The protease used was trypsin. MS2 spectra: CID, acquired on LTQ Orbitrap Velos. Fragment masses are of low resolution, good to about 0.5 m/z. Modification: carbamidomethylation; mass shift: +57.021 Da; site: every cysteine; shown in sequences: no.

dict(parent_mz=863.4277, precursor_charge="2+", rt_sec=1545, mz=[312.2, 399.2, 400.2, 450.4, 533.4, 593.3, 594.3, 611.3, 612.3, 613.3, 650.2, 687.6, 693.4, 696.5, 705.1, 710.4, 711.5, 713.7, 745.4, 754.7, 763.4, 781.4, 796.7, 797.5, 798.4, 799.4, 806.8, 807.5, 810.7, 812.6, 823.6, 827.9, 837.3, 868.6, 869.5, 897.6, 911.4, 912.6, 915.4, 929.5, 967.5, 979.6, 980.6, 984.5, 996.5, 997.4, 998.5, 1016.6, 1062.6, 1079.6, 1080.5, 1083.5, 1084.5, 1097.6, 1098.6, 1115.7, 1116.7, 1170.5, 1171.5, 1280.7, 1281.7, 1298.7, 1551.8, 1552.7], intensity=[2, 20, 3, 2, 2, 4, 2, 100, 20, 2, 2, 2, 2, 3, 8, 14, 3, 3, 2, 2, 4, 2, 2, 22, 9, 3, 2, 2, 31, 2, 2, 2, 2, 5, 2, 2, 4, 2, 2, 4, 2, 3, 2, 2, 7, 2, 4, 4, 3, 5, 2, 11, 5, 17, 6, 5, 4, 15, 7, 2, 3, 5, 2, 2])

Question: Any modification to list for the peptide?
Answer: None.

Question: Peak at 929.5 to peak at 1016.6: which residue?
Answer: The gap comes to 87.1. The residue that fits is serine (S), residue mass 87.0.

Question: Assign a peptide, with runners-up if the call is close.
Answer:
#1 LSVQQSSQASVPDSHR, probability 99%

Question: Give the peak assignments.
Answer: {"611.3": "y5", "797.5": "y7", "399.2": "y3", "612.3": "y5+i", "1097.6": "b11-H2O", "1170.5": "y11", "710.4": "y6", "1083.5": "y10", "798.4": "y7+i", "705.1": "y13-H2O^2", "996.5": "y9", "1171.5": "y11+i", "1115.7": "b11", "1298.7": "y12", "1084.5": "y10+i", "868.6": "y8", "998.5": "b10-H2O", "929.5": "b9", "1116.7": "b11+i", "763.4": "y14^2", "593.3": "y5-H2O", "1016.6": "b10", "711.5": "y6+i", "400.2": "y3+i", "1281.7": "y12-NH3", "979.6": "y9-NH3", "693.4": "y6-NH3", "997.4": "y9+i", "312.2": "y2", "1280.7": "y12-H2O", "1551.8": "b15", "869.5": "y8+i", "1552.7": "b15+i"}

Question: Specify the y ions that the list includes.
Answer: y2, y3, y5, y6, y7, y8, y9, y10, y11, y12 and y14.

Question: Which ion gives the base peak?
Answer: At m/z 611.3 the ion is y5, which denotes the last 5 residues (PDSHR), charge 1+.

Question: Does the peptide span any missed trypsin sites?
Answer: No missed cleavages.

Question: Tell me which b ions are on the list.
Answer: b9, b10, b11 and b15.